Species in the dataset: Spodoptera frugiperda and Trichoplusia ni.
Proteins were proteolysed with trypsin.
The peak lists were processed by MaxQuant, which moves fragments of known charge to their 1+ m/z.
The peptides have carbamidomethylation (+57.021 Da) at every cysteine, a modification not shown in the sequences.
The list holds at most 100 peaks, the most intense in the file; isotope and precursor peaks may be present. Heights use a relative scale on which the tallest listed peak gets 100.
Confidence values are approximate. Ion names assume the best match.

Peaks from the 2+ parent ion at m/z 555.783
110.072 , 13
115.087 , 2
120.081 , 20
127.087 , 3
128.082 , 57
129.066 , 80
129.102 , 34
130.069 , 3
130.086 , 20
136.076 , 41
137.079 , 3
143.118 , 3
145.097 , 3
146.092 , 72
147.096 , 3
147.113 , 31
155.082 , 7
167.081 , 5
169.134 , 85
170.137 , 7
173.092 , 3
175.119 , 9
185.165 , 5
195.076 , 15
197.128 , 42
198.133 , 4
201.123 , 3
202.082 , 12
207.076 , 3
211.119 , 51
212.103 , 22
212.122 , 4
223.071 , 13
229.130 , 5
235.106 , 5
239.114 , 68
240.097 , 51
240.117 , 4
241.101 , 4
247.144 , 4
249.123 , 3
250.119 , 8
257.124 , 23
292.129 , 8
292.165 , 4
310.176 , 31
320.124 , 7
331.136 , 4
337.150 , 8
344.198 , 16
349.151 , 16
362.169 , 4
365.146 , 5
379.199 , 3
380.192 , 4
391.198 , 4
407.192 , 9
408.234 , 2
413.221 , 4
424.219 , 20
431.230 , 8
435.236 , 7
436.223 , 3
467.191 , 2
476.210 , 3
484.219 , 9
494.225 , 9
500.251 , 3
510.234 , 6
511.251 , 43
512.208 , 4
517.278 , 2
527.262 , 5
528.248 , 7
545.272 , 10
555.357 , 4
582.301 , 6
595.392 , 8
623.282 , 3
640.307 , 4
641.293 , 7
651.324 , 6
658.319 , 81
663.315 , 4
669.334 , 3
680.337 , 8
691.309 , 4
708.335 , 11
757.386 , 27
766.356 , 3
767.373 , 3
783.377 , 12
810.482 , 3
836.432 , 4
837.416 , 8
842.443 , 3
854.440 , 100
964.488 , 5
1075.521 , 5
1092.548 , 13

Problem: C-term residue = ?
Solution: Residue: lysine (K).

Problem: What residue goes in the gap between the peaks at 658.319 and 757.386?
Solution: The distance between the peaks is 99.067, which fits the residue mass of valine (V), 99.068.

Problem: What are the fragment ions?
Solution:
147.113	y1
310.176	y2
424.219	y3
511.251	y4
658.319	y5
757.386	y6
379.199	y6^2+
854.440	y7
257.124	b2
129.102	y1-H2O
130.086	y1-NH3
292.165	y2-H2O
407.192	y3-NH3
494.225	y4-NH3
640.307	y5-H2O
641.293	y5-NH3
836.432	y7-H2O
837.416	y7-NH3
964.488	y8-H2O
239.114	b2-H2O
240.097	b2-NH3
337.150	b3-NH3
435.236	b4-H2O
436.223	b4-NH3
582.301	b5-H2O
669.334	b6-H2O
783.377	b7-H2O
229.130	a2
169.134	int(PV-CO)
197.128	int(PV)
202.082	int(SN)
235.106	int(FS)
247.144	int(VF)
344.198	int(PVF)
349.151	int(FSN)
365.146	int(SNY)
431.230	int(PVFS)
545.272	int(PVFSN)
708.335	int(PVFSNY)
120.081	imm F
136.076	imm Y
137.079	imm Y M+1
170.137	int(PV-CO) M+1
198.133	int(PV) M+1
240.117	b2-H2O M+1
241.101	b2-NH3 M+1

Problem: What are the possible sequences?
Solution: QQPVFSNYK, 0.99